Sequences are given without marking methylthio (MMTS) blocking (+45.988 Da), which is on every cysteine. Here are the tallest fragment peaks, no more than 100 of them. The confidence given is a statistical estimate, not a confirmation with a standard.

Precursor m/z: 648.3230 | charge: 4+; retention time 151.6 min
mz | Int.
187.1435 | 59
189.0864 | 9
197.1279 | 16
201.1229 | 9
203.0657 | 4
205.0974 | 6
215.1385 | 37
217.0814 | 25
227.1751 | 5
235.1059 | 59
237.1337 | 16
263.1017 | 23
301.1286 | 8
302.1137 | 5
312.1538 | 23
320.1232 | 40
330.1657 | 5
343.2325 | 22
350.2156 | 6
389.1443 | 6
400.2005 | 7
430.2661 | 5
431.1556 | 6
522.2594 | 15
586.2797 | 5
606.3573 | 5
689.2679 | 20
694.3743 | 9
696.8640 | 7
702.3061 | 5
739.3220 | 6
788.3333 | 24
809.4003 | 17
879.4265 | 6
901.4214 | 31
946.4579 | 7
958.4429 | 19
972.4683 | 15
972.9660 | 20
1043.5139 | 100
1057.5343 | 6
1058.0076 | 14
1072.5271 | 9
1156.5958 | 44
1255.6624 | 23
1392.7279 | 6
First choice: LTDFGISDWYHVIPHDYTSPVK, confident, 99%
Molecular formula: C122H172N28O35
Theoretical neutral mass: 2589.2540 Da
Precursor mass error: +3.4 ppm
Cleavages seen: 12 of 21
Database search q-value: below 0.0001
Organism: Saccharomyces cerevisiae
Neutral mass: 2589.263 Da
Order taken from the database: L1-T2, F4-I6, S7-Y10, Y17-T18, P20-K22
Fragment annotation: {"187.1435": "a2", "189.0864": "internal TS", "197.1279": "b2-H2O", "201.1229": "internal IS", "203.0657": "internal SD", "205.0974": "internal FG", "215.1385": "b2", "217.0814": "internal TD", "235.1059": "internal DF-CO", "237.1337": "internal HV", "263.1017": "internal DF", "301.1286": "internal YH", "302.1137": "internal DW", "312.1538": "b3-H2O", "320.1232": "internal DFG", "330.1657": "b3", "343.2325": "y3", "350.2156": "internal HVI", "389.1443": "internal SDW", "430.2661": "y4", "522.2594": "y9++", "586.2797": "internal WYHV", "694.3743": "y6", "696.8640": "y12++", "809.4003": "y7", "946.4579": "y8", "972.4683": "y16++", "972.9660": "y16++ M+1", "1043.5139": "y9", "1156.5958": "y10", "1255.6624": "y11", "1392.7279": "y12"}

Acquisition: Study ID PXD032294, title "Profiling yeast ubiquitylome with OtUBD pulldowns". The sample analysed here came from Saccharomyces cerevisiae. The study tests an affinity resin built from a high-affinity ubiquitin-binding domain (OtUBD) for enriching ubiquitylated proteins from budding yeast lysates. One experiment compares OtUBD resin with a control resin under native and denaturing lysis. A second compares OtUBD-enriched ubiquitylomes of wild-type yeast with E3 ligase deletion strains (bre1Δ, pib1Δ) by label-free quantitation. Conditions of this sample: material: whole cell lysate, affinity pulldown eluate; medium: YPD; time: mid-exponential phase. The enzyme used for digestion was trypsin. Note that the instrument was Q Exactive.